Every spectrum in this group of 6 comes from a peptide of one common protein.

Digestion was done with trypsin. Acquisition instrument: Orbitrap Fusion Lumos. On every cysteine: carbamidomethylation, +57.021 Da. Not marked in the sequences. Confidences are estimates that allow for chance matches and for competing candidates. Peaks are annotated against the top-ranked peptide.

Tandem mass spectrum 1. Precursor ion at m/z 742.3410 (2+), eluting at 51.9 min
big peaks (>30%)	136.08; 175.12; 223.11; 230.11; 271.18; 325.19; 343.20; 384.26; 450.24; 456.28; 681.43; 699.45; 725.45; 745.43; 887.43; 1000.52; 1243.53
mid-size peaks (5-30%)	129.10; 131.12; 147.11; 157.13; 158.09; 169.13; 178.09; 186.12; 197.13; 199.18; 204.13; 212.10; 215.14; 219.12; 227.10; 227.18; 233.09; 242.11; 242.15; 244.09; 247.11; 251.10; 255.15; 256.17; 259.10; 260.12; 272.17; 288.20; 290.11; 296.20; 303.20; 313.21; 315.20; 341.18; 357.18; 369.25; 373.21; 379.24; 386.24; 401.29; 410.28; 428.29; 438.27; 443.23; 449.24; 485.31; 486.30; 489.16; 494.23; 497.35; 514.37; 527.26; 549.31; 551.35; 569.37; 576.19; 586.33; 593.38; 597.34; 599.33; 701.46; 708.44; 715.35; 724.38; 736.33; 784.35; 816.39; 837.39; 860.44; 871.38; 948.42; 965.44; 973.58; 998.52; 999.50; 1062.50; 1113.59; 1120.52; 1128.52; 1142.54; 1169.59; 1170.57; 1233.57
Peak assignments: 129.10 (y1-H2O); 136.08 (imm. Y); 147.11 (y1); 186.12 (y2-H2O); 204.13 (y2); 223.11 (a2); 233.09 (b2-H2O); 251.10 (b2); 290.11 (b3-H2O); 303.20 (y3); 386.24 (y4-CH4SO); 450.24 (y4); 485.31 (y5-CH4SO); 549.31 (y5); 681.43 (y7-CH4SO); 745.43 (y7); 860.44 (y8); 998.52 (y10-CH4SO); 1062.50 (y10); 1233.57 (y13)
Shortlist: {"YSGGGSDDPVVM[+15.9949]VGK": 0.99}

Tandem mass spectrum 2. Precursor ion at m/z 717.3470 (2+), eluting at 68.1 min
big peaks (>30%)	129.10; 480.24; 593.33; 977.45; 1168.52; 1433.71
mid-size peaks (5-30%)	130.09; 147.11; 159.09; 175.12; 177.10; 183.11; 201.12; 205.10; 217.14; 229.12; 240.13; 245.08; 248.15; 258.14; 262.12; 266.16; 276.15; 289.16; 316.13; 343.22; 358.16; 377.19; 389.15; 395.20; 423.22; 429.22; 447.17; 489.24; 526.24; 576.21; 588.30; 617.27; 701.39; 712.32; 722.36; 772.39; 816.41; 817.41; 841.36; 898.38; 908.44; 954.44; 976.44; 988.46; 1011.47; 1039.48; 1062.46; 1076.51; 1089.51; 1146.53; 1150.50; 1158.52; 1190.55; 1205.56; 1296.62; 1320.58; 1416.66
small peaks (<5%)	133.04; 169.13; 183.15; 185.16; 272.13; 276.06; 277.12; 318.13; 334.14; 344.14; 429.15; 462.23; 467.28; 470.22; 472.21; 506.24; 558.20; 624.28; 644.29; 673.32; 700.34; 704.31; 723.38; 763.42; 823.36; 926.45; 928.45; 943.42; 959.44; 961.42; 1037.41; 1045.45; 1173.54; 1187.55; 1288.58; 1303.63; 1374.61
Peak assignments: 129.10 (y1-H2O); 130.09 (y1-NH3); 147.11 (y1); 159.09 (imm. W); 248.15 (b2-H2O); 258.14 (y2-H2O); 266.16 (b2); 276.15 (y2); 316.13 (GFE-H2O internal); 334.14 (GFE internal); 377.19 (b3-H2O); 395.20 (b3); 423.22 (y3); 429.15 (EMW-H2O internal); 447.17 (EMW internal); 462.23 (y4-H2O); 480.24 (y4); 506.24 (b8^2); 526.24 (b4); 576.21 (EMWE internal); 593.33 (y5); 644.29 (b10^2); 712.32 (b5); 722.36 (y6); 823.36 (b6-H2O); 841.36 (b6); 908.44 (y7); 926.45 (a7); 954.44 (b7); 1011.47 (b8); 1039.48 (y8); 1150.50 (y9-H2O); 1158.52 (b9); 1168.52 (y9); 1296.62 (y10)
Shortlist: {"HKEMWEIGFEK": 0.99}
Further peaks fit a co-eluting peptide: IDEVCDLVAENR/2 at m/z 716.84, with 175.12 (y1); 229.12 (b2); 289.16 (y2); 358.16 (b3); 489.24 (y4); 588.30 (y5); 701.39 (y6); 816.41 (y7); 976.44 (y8)

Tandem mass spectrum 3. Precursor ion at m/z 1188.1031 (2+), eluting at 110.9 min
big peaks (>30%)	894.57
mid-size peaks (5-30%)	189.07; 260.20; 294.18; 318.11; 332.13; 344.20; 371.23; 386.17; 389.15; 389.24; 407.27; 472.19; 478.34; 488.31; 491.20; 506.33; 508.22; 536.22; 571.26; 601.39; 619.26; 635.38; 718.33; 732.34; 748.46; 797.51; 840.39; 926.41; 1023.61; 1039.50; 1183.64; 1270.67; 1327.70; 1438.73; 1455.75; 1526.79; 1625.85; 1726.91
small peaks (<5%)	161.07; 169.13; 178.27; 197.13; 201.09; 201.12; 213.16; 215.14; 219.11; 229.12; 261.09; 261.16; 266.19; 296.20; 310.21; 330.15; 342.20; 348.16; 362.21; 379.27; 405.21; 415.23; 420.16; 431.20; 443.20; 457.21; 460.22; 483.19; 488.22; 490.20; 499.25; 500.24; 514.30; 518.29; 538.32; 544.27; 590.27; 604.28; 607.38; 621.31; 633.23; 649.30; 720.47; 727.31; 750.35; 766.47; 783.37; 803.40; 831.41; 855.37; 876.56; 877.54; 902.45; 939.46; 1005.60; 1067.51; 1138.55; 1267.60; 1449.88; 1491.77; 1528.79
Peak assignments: 161.07 (a2); 169.13 (PV-CO internal); 189.07 (b2); 197.13 (PV internal); 201.09 (EA internal); 201.12 (TV internal); 213.16 (VL internal); 215.14 (LT internal); 219.11 (AF internal); 229.12 (VE internal); 260.20 (y2); 261.09 (ME internal); 261.16 (FL internal); 294.18 (PPV internal); 310.21 (PVL internal); 318.11 (b3); 330.15 (EAF-H2O internal); 332.13 (MEA internal); 342.20 (LVE internal); 344.20 (FLT-H2O internal); 348.16 (EAF internal); 362.21 (FLT internal); 371.23 (y3-H2O); 389.15 (b4); 389.24 (y3); 407.27 (PPVL internal); 488.31 (y4); 506.33 (PPVLV internal); 508.22 (a5); 536.22 (b5); 538.32 (PVLVE internal); 601.39 (y5); 621.31 (a6); 635.38 (PPVLVE internal); 649.30 (b6); 732.34 (b7-H2O); 750.35 (b7); 797.51 (y7); 831.41 (b8-H2O); 876.56 (y8-H2O); 877.54 (y8-NH3); 894.57 (y8); 902.45 (b9-H2O); 1005.60 (y9-H2O); 1023.61 (y9); 1183.64 (y10); 1270.67 (y11); 1327.70 (y12); 1438.73 (y13-NH3); 1455.75 (y13); 1526.79 (y14); 1625.85 (y15); 1726.91 (y16)
Shortlist: {"GMEAFLTVAQGSCEPPVLVELK": 0.99}

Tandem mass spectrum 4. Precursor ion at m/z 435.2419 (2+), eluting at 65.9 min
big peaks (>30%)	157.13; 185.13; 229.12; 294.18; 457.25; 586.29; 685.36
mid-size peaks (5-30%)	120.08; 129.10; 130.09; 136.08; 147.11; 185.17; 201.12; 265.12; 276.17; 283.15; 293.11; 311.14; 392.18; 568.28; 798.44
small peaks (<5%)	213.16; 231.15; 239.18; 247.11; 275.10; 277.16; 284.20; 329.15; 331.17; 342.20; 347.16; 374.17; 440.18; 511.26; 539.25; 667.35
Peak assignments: 120.08 (imm. F); 129.10 (y1-H2O); 130.09 (y1-NH3); 136.08 (imm. Y); 147.11 (y1); 157.13 (a2); 185.13 (b2); 185.17 (LV-CO internal); 201.12 (VE-CO internal); 213.16 (LV internal); 229.12 (VE internal); 265.12 (EY-CO internal); 275.10 (EY-H2O internal); 276.17 (y2-H2O); 277.16 (y2-NH3); 283.15 (YF-CO internal); 284.20 (b3); 293.11 (EY internal); 294.18 (y2); 311.14 (YF internal); 342.20 (LVE internal); 374.17 (VEY-H2O internal); 392.18 (VEY internal); 440.18 (EYF internal); 457.25 (y3); 539.25 (VEYF internal); 568.28 (y4-H2O); 586.29 (y4); 667.35 (y5-H2O); 685.36 (y5); 798.44 (y6)
Shortlist: {"ALVEYFK": 0.99}

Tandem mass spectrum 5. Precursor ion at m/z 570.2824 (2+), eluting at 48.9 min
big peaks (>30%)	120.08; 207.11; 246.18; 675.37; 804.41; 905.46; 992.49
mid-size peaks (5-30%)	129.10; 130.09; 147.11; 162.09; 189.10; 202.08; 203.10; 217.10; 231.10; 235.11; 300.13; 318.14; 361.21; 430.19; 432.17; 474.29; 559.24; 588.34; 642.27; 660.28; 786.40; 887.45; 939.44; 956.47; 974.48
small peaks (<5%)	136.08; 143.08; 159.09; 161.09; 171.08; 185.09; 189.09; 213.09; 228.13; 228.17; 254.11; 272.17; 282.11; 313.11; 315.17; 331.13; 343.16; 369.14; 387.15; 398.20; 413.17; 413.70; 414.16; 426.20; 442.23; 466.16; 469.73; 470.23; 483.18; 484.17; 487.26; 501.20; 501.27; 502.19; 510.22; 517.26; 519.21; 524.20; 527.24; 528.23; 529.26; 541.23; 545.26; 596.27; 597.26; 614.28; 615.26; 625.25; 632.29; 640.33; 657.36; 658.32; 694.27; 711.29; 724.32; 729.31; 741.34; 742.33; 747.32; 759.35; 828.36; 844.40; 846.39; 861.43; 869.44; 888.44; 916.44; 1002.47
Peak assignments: 120.08 (imm. F); 129.10 (y1-H2O); 130.09 (y1-NH3); 147.11 (y1); 161.09 (ST-CO internal); 171.08 (ST-H2O internal); 189.09 (ST internal); 202.08 (SN internal); 203.10 (TE-CO internal); 207.11 (a2); 213.09 (TE-H2O internal); 217.10 (b2-H2O); 228.13 (NI internal); 228.17 (y2-H2O); 231.10 (TE internal); 235.11 (b2); 246.18 (y2); 313.11 (ESN-H2O internal); 315.17 (SNI internal); 318.14 (b3-H2O); 331.13 (ESN internal); 343.16 (NID internal); 361.21 (y3); 430.19 (SNID internal); 432.17 (TESN internal); 442.23 (NIDV internal); 474.29 (y4); 588.34 (y5); 657.36 (y6-H2O); 675.37 (y6); 786.40 (y7-H2O); 804.41 (y7); 887.45 (y8-H2O); 888.44 (y8-NH3); 905.46 (y8); 974.48 (y9-H2O); 992.49 (y9)
Shortlist: {"FSTESNIDVK": 0.99}

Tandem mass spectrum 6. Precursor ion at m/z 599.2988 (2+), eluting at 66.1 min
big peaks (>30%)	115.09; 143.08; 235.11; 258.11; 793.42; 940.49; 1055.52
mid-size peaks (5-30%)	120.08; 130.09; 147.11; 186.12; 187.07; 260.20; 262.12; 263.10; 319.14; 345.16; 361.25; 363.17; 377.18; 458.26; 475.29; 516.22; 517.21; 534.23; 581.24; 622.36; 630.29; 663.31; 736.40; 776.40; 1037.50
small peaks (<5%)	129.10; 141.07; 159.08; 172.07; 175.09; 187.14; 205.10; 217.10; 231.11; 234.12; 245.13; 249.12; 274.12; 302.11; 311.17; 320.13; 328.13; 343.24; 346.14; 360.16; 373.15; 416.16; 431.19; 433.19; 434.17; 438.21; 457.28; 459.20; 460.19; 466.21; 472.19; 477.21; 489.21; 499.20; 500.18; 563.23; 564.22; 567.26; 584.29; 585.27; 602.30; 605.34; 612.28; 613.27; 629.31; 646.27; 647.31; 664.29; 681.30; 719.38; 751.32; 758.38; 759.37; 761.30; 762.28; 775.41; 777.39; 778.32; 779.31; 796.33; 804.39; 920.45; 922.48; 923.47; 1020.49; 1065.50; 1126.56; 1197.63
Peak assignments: 115.09 (a2); 120.08 (imm. F); 129.10 (y1-H2O); 130.09 (y1-NH3); 143.08 (b2); 147.11 (y1); 159.08 (AD-CO internal); 172.07 (GN internal); 187.07 (AD internal); 205.10 (FG internal); 234.12 (NF-CO internal); 235.11 (DF-CO internal); 258.11 (b3); 260.20 (y2); 262.12 (NF internal); 263.10 (DF internal); 319.14 (FGN internal); 320.13 (DFG internal); 343.24 (y3-H2O); 345.16 (FNT-H2O internal); 361.25 (y3); 363.17 (FNT internal); 433.19 (GNFN internal); 434.17 (DFGN internal); 457.28 (y4-H2O); 458.26 (y4-NH3); 466.21 (FGNF internal); 475.29 (y4); 477.21 (NFNT internal); 605.34 (y5-NH3); 622.36 (y5); 719.38 (y6-NH3); 736.40 (y6); 775.41 (y7-H2O); 776.40 (y7-NH3); 793.42 (y7); 922.48 (y8-H2O); 923.47 (y8-NH3); 940.49 (y8); 1055.52 (y9); 1126.56 (y10)
Shortlist: {"AADFGNFNTIK": 0.99}

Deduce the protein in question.
Cytosol aminopeptidase (g.14109, A0A1B6FE83, Cuerna arida).

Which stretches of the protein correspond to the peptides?
FSTESNIDVK (65-74), HKEMWEIGFEK (195-205), GMEAFLTVAQGSCEPPVLVELK (255-276), YSGGGSDDPVVMVGK (277-291), AADFGNFNTIK (454-464), ALVEYFK (518-524).

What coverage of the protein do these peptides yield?
Residue count: 76 covered of 533 total (14%).